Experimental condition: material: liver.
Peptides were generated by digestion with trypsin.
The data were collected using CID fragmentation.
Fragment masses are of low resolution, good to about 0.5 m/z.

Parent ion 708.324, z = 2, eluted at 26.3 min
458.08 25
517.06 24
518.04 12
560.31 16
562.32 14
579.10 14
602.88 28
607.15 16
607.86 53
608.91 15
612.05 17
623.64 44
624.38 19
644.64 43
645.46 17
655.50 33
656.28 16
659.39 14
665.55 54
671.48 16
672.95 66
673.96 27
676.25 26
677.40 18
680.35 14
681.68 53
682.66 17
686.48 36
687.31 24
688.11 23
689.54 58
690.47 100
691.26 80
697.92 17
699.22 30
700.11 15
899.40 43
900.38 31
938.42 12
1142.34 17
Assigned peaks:
560.31,y_5
689.54,y_6 +E
899.40,y_8 +PI
1142.34,y_10 +NE
517.06,b_4
699.22,prec-H2O 2+
900.38,y_8 isotope
Sequences that fit:
1. [+57.0215]-SENEPIENEAAR	unlikely
2. SE[+57.0215]NEPIENEAAR	unlikely
Neutral mass: 1414.633 Da